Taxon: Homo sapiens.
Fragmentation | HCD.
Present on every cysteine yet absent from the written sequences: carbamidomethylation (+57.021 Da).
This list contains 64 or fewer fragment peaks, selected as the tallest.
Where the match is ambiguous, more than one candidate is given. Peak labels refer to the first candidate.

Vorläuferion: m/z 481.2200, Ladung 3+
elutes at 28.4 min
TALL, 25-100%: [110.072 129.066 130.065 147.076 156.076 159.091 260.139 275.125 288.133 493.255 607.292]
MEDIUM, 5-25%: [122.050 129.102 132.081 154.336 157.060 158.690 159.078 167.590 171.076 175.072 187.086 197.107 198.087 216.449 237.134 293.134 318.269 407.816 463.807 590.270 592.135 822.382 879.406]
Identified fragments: y1 +H = 156.076, y2 +H = 293.134, y4 +TV = 493.255, y5 +N = 607.292, y7 +SQ = 822.382, y8 +G = 879.406, b2 +SS = 175.072, y2-H2O = 275.125, y5-NH3 = 590.270, b2-H2O = 157.060, a2 = 147.076, int(TG) = 159.078, int(VH) = 237.134, int(TW-CO) = 260.139, int(TW) = 288.133, Imm-H = 110.072, Imm-W = 159.091
Candidate sequences: {"SSTWTGSQNTVHH": 0.99}
Molecular formula: C60H88N20O22; Theoretical neutral mass: 1440.6382 Da; Mass error: -0.0 ppm; Matched intensity: 68%; Cleavages seen: 7 of 12; Species: Homo sapiens; Precursor neutral mass: 1440.638 Da